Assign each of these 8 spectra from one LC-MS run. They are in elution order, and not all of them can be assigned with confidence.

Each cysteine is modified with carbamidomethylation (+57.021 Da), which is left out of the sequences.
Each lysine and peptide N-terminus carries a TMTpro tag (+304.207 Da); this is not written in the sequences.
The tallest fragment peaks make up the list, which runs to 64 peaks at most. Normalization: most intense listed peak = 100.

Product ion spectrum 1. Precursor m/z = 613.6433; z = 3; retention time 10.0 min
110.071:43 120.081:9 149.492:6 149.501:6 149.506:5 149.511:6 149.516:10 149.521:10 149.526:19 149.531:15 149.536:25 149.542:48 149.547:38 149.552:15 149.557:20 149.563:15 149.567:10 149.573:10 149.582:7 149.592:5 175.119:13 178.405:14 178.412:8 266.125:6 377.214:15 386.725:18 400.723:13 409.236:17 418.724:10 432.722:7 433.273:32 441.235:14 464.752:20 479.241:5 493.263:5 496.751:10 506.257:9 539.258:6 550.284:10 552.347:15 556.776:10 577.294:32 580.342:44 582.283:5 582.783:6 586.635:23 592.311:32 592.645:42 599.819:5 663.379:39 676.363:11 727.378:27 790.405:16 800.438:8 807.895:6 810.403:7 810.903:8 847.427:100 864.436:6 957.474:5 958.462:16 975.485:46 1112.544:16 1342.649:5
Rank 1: QFM(ox)HQGNVAETTR (prob. 99%)
PTMs: oxidation on M3; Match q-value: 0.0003; Neutral mass: 1837.908 Da
Fragment ions:
110.071 43 Imm-H
120.081 9 Imm-F
149.492 6 n/a
149.501 6 n/a
149.506 5 n/a
149.511 6 n/a
149.516 10 n/a
149.521 10 n/a
149.526 19 n/a
149.531 15 n/a
149.536 25 n/a
149.542 48 n/a
149.547 38 n/a
149.552 15 n/a
149.557 20 n/a
149.563 15 n/a
149.567 10 n/a
149.573 10 n/a
149.582 7 n/a
149.592 5 n/a
175.119 13 y1
178.405 14 n/a
178.412 8 n/a
266.125 6 internal HQ
377.214 15 y3
386.725 18 n/a
400.723 13 n/a
409.236 17 n/a
418.724 10 n/a
432.722 7 b4^2+
433.273 32 b1
441.235 14 n/a
464.752 20 n/a
479.241 5 y9-H2O^2+
493.263 5 n/a
496.751 10 b5^2+
506.257 9 y4
539.258 6 n/a
550.284 10 n/a
552.347 15 a2
556.776 10 y10^2+
577.294 32 y5
580.342 44 b2
582.283 5 b7^2+
582.783 6 b7^2+ isotope
586.635 23 n/a
592.311 32 p-CH4SO^3+
592.645 42 p-CH4SO^3+ isotope
599.819 5 n/a
663.379 39 b3-CH4SO
676.363 11 y6
727.378 27 b3
790.405 16 y7
800.438 8 b4-CH4SO
807.895 6 n/a
810.403 7 n/a
810.903 8 n/a
847.427 100 y8
864.436 6 b4
957.474 5 y9-H2O
958.462 16 y9-NH3
975.485 46 y9
1112.544 16 y10
1342.649 5 y12-CH4SO

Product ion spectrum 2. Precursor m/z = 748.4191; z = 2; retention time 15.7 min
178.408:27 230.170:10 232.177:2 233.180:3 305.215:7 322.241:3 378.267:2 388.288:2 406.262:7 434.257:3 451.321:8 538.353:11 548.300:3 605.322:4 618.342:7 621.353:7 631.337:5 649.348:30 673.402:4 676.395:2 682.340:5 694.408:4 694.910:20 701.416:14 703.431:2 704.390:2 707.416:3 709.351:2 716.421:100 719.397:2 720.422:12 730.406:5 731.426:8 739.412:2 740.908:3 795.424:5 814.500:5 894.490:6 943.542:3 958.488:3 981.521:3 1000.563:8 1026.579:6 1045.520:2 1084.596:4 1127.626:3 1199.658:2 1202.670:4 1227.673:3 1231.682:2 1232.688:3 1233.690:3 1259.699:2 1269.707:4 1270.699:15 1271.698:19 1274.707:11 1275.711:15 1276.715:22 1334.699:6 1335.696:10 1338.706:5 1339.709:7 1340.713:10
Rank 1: TM(ox)EIYSK (prob. 90%)
PTMs: oxidation on M2; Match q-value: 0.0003; Neutral mass: 1494.824 Da
Fragment ions:
178.408 27 n/a
230.170 10 n/a
232.177 2 n/a
233.180 3 n/a
305.215 7 whole tag
322.241 3 n/a
378.267 2 a1
388.288 2 n/a
406.262 7 b1
434.257 3 n/a
451.321 8 y1
538.353 11 y2
548.300 3 n/a
605.322 4 n/a
618.342 7 b3-CH4SO
621.353 7 n/a
631.337 5 n/a
649.348 30 n/a
673.402 4 n/a
676.395 2 n/a
682.340 5 b3
694.408 4 n/a
694.910 20 n/a
701.416 14 y3
703.431 2 n/a
704.390 2 n/a
707.416 3 n/a
709.351 2 n/a
716.421 100 p-CH4SO^2+
719.397 2 n/a
720.422 12 n/a
730.406 5 n/a
731.426 8 b4-CH4SO
739.412 2 p-H2O^2+
740.908 3 n/a
795.424 5 b4
814.500 5 y4
894.490 6 b5-CH4SO
943.542 3 y5
958.488 3 b5
981.521 3 b6-CH4SO
1000.563 8 n/a
1026.579 6 y6-CH4SO
1045.520 2 b6
1084.596 4 n/a
1127.626 3 n/a
1199.658 2 n/a
1202.670 4 n/a
1227.673 3 n/a
1231.682 2 n/a
1232.688 3 n/a
1233.690 3 n/a
1259.699 2 n/a
1269.707 4 n/a
1270.699 15 n/a
1271.698 19 n/a
1274.707 11 n/a
1275.711 15 n/a
1276.715 22 n/a
1334.699 6 n/a
1335.696 10 n/a
1338.706 5 n/a
1339.709 7 n/a
1340.713 10 n/a

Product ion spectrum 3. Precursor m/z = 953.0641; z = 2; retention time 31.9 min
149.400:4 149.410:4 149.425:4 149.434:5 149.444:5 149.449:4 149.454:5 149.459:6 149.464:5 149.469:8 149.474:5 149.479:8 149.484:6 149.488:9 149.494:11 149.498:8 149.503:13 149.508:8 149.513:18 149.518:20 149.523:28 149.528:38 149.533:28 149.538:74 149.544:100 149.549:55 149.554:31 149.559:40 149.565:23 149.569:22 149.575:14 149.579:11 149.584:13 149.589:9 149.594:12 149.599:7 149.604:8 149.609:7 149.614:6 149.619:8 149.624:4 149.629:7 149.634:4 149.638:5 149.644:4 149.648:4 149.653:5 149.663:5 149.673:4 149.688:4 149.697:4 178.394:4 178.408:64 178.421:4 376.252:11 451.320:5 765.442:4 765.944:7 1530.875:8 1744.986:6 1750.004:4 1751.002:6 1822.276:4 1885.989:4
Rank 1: APGQHGGFVVTVK (prob. 60%)
Neutral mass: 1904.114 Da
Fragment ions:
149.400 4 n/a
149.410 4 n/a
149.425 4 n/a
149.434 5 n/a
149.444 5 n/a
149.449 4 n/a
149.454 5 n/a
149.459 6 n/a
149.464 5 n/a
149.469 8 n/a
149.474 5 n/a
149.479 8 n/a
149.484 6 n/a
149.488 9 n/a
149.494 11 n/a
149.498 8 n/a
149.503 13 n/a
149.508 8 n/a
149.513 18 n/a
149.518 20 n/a
149.523 28 n/a
149.528 38 n/a
149.533 28 n/a
149.538 74 n/a
149.544 100 n/a
149.549 55 n/a
149.554 31 n/a
149.559 40 n/a
149.565 23 n/a
149.569 22 n/a
149.575 14 n/a
149.579 11 n/a
149.584 13 n/a
149.589 9 n/a
149.594 12 n/a
149.599 7 n/a
149.604 8 n/a
149.609 7 n/a
149.614 6 n/a
149.619 8 n/a
149.624 4 n/a
149.629 7 n/a
149.634 4 n/a
149.638 5 n/a
149.644 4 n/a
149.648 4 n/a
149.653 5 n/a
149.663 5 n/a
149.673 4 n/a
149.688 4 n/a
149.697 4 n/a
178.394 4 n/a
178.408 64 n/a
178.421 4 n/a
376.252 11 b1
451.320 5 y1
765.442 4 y12^2+
765.944 7 n/a
1530.875 8 n/a
1744.986 6 n/a
1750.004 4 n/a
1751.002 6 n/a
1822.276 4 n/a
1885.989 4 n/a

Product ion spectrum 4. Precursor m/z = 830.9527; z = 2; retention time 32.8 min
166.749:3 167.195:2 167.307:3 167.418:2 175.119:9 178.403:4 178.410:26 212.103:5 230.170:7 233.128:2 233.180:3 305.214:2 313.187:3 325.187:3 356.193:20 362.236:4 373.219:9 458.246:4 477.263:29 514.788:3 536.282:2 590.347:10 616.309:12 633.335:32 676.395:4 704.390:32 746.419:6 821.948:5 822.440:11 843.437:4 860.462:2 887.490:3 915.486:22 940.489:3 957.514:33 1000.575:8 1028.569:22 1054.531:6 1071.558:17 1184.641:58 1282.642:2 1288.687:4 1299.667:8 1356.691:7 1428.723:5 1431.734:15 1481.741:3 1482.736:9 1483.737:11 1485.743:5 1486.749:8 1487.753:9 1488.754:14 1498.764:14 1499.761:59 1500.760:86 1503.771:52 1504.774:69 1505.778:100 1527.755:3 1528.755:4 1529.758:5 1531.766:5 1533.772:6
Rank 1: GDINPNIPYPTR (prob. 99%)
PTMs: only the fixed ones; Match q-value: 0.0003; Neutral mass: 1659.891 Da
Fragment ions:
166.749 3 n/a
167.195 2 n/a
167.307 3 n/a
167.418 2 n/a
175.119 9 y1
178.403 4 n/a
178.410 26 n/a
212.103 5 n/a
230.170 7 n/a
233.128 2 n/a
233.180 3 n/a
305.214 2 whole tag
313.187 3 n/a
325.187 3 internal INP
356.193 20 y3-NH3
362.236 4 b1
373.219 9 y3
458.246 4 n/a
477.263 29 b2
514.788 3 n/a
536.282 2 y4
590.347 10 b3
616.309 12 y5-NH3
633.335 32 y5
676.395 4 a4
704.390 32 b4
746.419 6 y6
821.948 5 p-H2O^2+
822.440 11 p-NH3^2+
843.437 4 y7-NH3
860.462 2 y7
887.490 3 a6
915.486 22 b6
940.489 3 y8-NH3
957.514 33 y8
1000.575 8 a7
1028.569 22 b7
1054.531 6 y9-NH3
1071.558 17 y9
1184.641 58 y10
1282.642 2 y11-NH3
1288.687 4 b9
1299.667 8 y11
1356.691 7 n/a
1428.723 5 n/a
1431.734 15 n/a
1481.741 3 n/a
1482.736 9 n/a
1483.737 11 n/a
1485.743 5 n/a
1486.749 8 n/a
1487.753 9 n/a
1488.754 14 n/a
1498.764 14 n/a
1499.761 59 n/a
1500.760 86 n/a
1503.771 52 n/a
1504.774 69 n/a
1505.778 100 n/a
1527.755 3 n/a
1528.755 4 n/a
1529.758 5 n/a
1531.766 5 n/a
1533.772 6 n/a

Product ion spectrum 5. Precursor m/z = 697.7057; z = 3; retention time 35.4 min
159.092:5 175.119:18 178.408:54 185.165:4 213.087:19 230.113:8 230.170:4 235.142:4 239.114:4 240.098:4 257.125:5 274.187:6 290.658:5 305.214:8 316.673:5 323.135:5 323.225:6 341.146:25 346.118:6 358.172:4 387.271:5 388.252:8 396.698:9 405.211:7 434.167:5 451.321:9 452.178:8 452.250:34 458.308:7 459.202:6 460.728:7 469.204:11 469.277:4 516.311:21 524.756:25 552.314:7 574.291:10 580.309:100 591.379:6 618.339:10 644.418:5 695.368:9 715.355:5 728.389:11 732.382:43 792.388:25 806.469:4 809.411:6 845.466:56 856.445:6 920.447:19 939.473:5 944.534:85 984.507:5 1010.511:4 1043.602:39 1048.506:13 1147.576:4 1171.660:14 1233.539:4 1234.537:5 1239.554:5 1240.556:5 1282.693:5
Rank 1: M(ox)QPDQQVVINCAIVR (prob. 99%)
PTMs: oxidation on M1; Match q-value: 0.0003; Neutral mass: 2090.095 Da
Fragment ions:
159.092 5 n/a
175.119 18 y1
178.408 54 n/a
185.165 4 n/a
213.087 19 internal PD
230.113 8 n/a
230.170 4 n/a
235.142 4 n/a
239.114 4 n/a
240.098 4 n/a
257.125 5 internal QQ
274.187 6 y2
290.658 5 n/a
305.214 8 whole tag
316.673 5 n/a
323.135 5 n/a
323.225 6 n/a
341.146 25 internal QPD
346.118 6 internal NCA
358.172 4 n/a
387.271 5 y3
388.252 8 n/a
396.698 9 n/a
405.211 7 n/a
434.167 5 n/a
451.321 9 n/a
452.178 8 n/a
452.250 34 b1
458.308 7 y4
459.202 6 internal INCA
460.728 7 n/a
469.204 11 internal QPDQ
469.277 4 n/a
516.311 21 b2-CH4SO
524.756 25 n/a
552.314 7 a2
574.291 10 n/a
580.309 100 b2
591.379 6 n/a
618.339 10 y5
644.418 5 n/a
695.368 9 n/a
715.355 5 y6-NH3
728.389 11 b4-CH4SO
732.382 43 y6
792.388 25 b4
806.469 4 n/a
809.411 6 n/a
845.466 56 y7
856.445 6 b5-CH4SO
920.447 19 b5
939.473 5 n/a
944.534 85 y8
984.507 5 b6-CH4SO
1010.511 4 n/a
1043.602 39 y9
1048.506 13 b6
1147.576 4 b7
1171.660 14 y10
1233.539 4 n/a
1234.537 5 n/a
1239.554 5 n/a
1240.556 5 n/a
1282.693 5 y11-NH3

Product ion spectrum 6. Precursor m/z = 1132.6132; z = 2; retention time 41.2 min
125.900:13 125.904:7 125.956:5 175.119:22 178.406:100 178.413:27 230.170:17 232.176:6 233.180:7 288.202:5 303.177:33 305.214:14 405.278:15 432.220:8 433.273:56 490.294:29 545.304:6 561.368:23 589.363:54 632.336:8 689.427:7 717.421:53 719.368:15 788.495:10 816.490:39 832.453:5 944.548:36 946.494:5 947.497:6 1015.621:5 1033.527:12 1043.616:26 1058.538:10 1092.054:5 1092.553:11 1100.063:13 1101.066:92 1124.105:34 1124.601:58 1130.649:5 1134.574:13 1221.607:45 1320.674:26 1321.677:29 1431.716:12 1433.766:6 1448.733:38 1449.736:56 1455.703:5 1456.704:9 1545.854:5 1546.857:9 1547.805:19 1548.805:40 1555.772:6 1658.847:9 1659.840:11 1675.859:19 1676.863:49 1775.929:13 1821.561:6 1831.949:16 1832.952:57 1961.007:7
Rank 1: QGVQVQVSTSNISSLEGAR (prob. 99%)
PTMs: only the fixed ones; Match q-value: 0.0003; Neutral mass: 2263.212 Da
Fragment ions:
125.900 13 n/a
125.904 7 n/a
125.956 5 n/a
175.119 22 y1
178.406 100 n/a
178.413 27 n/a
230.170 17 n/a
232.176 6 n/a
233.180 7 n/a
288.202 5 n/a
303.177 33 y3
305.214 14 whole tag
405.278 15 a1
432.220 8 y4
433.273 56 b1
490.294 29 b2
545.304 6 y5
561.368 23 a3
589.363 54 b3
632.336 8 y6
689.427 7 a4
717.421 53 b4
719.368 15 y7
788.495 10 a5
816.490 39 b5
832.453 5 y8
944.548 36 b6
946.494 5 y9
947.497 6 n/a
1015.621 5 a7
1033.527 12 y10
1043.616 26 b7
1058.538 10 n/a
1092.054 5 n/a
1092.553 11 n/a
1100.063 13 n/a
1101.066 92 n/a
1124.105 34 p-NH3^2+
1124.601 58 p-NH3^2+ isotope
1130.649 5 b8
1134.574 13 y11
1221.607 45 y12
1320.674 26 y13
1321.677 29 y13 isotope
1431.716 12 y14-NH3
1433.766 6 n/a
1448.733 38 y14
1449.736 56 y14 isotope
1455.703 5 n/a
1456.704 9 n/a
1545.854 5 b12
1546.857 9 b12 isotope
1547.805 19 y15
1548.805 40 n/a
1555.772 6 n/a
1658.847 9 y16-NH3
1659.840 11 y16-NH3 isotope
1675.859 19 y16
1676.863 49 n/a
1775.929 13 n/a
1821.561 6 n/a
1831.949 16 y18
1832.952 57 n/a
1961.007 7 n/a

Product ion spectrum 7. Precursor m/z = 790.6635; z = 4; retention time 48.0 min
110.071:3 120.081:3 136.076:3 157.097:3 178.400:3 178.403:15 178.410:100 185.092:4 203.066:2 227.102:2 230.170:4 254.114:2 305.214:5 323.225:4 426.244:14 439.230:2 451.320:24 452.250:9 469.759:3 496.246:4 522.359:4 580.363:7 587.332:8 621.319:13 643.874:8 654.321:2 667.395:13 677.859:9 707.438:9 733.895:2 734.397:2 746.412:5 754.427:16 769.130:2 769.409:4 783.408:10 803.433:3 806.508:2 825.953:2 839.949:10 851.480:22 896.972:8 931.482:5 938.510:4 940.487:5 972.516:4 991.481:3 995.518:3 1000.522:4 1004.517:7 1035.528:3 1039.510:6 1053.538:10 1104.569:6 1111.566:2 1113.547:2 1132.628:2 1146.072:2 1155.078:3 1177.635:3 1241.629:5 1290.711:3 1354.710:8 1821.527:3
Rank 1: M(ox)PEANQLHLPNLNSQVDSPSSEK (prob. 99%)
PTMs: oxidation on M1; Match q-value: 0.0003; Neutral mass: 3158.625 Da
Fragment ions:
110.071 3 Imm-H
120.081 3 n/a
136.076 3 n/a
157.097 3 internal SP-CO
178.400 3 n/a
178.403 15 n/a
178.410 100 n/a
185.092 4 internal SP
203.066 2 internal DS
227.102 2 internal PE
230.170 4 n/a
254.114 2 n/a
305.214 5 whole tag
323.225 4 n/a
426.244 14 y5^2+
439.230 2 internal PNLN
451.320 24 y1
452.250 9 b1
469.759 3 y6^2+
496.246 4 n/a
522.359 4 n/a
580.363 7 y2
587.332 8 n/a
621.319 13 b8^2+
643.874 8 n/a
654.321 2 internal PNLNSQ
667.395 13 y3
677.859 9 b9^2+
707.438 9 n/a
733.895 2 n/a
734.397 2 n/a
746.412 5 n/a
754.427 16 y4
769.130 2 n/a
769.409 4 n/a
783.408 10 b11^2+
803.433 3 n/a
806.508 2 n/a
825.953 2 n/a
839.949 10 b12^2+
851.480 22 y5
896.972 8 b13^2+
931.482 5 b14-H2O^2+
938.510 4 y6
940.487 5 b14^2+
972.516 4 n/a
991.481 3 b6
995.518 3 b15-H2O^2+
1000.522 4 n/a
1004.517 7 b15^2+
1035.528 3 y7-H2O
1039.510 6 n/a
1053.538 10 y7
1104.569 6 b7
1111.566 2 b17^2+
1113.547 2 n/a
1132.628 2 n/a
1146.072 2 b18-H2O^2+
1155.078 3 b18^2+
1177.635 3 b8-CH4SO
1241.629 5 b8
1290.711 3 b9-CH4SO
1354.710 8 b9
1821.527 3 n/a

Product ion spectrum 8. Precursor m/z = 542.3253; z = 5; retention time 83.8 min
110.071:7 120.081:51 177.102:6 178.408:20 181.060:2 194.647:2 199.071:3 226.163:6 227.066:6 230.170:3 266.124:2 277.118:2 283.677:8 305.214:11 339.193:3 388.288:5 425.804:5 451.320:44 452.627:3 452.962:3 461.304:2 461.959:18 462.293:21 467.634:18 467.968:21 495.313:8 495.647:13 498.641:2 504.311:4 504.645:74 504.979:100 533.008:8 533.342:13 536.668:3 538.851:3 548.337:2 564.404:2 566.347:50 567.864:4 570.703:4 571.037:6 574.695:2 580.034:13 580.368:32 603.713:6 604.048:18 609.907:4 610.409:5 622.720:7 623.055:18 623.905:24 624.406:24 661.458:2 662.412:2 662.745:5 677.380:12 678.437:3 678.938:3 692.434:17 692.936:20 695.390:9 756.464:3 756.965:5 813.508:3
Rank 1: LKPEGLHQLLAGFEDK (prob. 99%)
PTMs: only the fixed ones; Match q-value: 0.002; Neutral mass: 2706.590 Da
Fragment ions:
110.071 7 Imm-H
120.081 51 Imm-F
177.102 6 n/a
178.408 20 n/a
181.060 2 n/a
194.647 2 n/a
199.071 3 n/a
226.163 6 y1^2+
227.066 6 n/a
230.170 3 n/a
266.124 2 internal HQ
277.118 2 internal FE
283.677 8 y2^2+
305.214 11 whole tag
339.193 3 y3-H2O^2+
388.288 5 n/a
425.804 5 b2^2+
451.320 44 y1
452.627 3 n/a
452.962 3 n/a
461.304 2 n/a
461.959 18 b7^3+
462.293 21 b7^3+ isotope
467.634 18 n/a
467.968 21 n/a
495.313 8 n/a
495.647 13 n/a
498.641 2 n/a
504.311 4 n/a
504.645 74 b8^3+
504.979 100 b8^3+ isotope
533.008 8 n/a
533.342 13 n/a
536.668 3 n/a
538.851 3 b4^2+
548.337 2 y2-H2O
564.404 2 n/a
566.347 50 y2
567.864 4 n/a
570.703 4 n/a
571.037 6 n/a
574.695 2 n/a
580.034 13 b10^3+
580.368 32 n/a
603.713 6 b11^3+
604.048 18 n/a
609.907 4 n/a
610.409 5 n/a
622.720 7 b12^3+
623.055 18 n/a
623.905 24 b6^2+
624.406 24 b6^2+ isotope
661.458 2 n/a
662.412 2 n/a
662.745 5 n/a
677.380 12 y3-H2O
678.437 3 n/a
678.938 3 n/a
692.434 17 b7^2+
692.936 20 b7^2+ isotope
695.390 9 y3
756.464 3 b8^2+
756.965 5 b8^2+ isotope
813.508 3 n/a

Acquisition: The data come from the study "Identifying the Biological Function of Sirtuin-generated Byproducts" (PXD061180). The sample was sourced from Homo sapiens. Sample conditions: strain: HCT116; material: cell lysate; extract: soluble fraction after 48-58 °C heat gradient; multiplexed treatments: water control, O-acetyl-ADP-ribose, ADP-ribose, nicotinamide, NAD, AMP (1 mM each). For digestion, trypsin was used. The peptide ions were fragmented by HCD; the mass spectrometer was Orbitrap Fusion Lumos.